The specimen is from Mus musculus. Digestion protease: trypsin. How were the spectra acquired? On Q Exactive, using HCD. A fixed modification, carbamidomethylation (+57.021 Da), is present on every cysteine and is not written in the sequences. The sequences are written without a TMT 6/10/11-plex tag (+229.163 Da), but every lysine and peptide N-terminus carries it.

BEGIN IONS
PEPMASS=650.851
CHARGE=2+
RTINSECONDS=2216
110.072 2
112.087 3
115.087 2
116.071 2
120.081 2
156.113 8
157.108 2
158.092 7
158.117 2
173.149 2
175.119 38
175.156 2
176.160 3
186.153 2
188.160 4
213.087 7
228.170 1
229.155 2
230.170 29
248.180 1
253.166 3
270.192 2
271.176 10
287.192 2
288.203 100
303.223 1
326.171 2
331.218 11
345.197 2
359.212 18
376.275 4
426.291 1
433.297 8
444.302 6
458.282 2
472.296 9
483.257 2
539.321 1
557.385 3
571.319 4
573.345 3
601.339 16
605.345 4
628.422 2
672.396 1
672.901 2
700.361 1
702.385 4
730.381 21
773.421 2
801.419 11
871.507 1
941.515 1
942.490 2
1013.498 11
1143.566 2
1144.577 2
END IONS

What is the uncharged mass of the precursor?
Taking the proton mass 1.00728 off the m/z and then multiplying by 2 gives 1299.687 Da.

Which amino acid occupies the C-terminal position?
Arginine, written R.

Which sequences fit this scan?
ELEEAPDIR
ID confidence: almost certain

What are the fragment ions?
m/z 175.119: y1 +R
m/z 288.203: y2 +I
m/z 571.319: y5 +APD
m/z 700.361: y6 +E
m/z 942.490: y8 +LE
m/z 359.212: b1 +E
m/z 472.296: b2 +L
m/z 601.339: b3 +E
m/z 730.381: b4 +E
m/z 801.419: b5 +A
m/z 1013.498: b7 +PD
m/z 157.108: y1-H2O
m/z 158.092: y1-NH3
m/z 270.192: y2-H2O
m/z 271.176: y2-NH3
m/z 483.257: y4-NH3
m/z 331.218: a1
m/z 444.302: a2
m/z 573.345: a3
m/z 702.385: a4
m/z 773.421: a5
m/z 213.087: internal PD
m/z 326.171: internal PDI
m/z 112.087: R-NH3 immonium
m/z 230.170: intact tag

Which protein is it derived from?
RNA polymerase II subunit A C-terminal domain phosphatase (Ctdp1, Q7TSG2), residues 605 to 613.

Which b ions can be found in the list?
b1, b2, b3, b4, b5 and b7.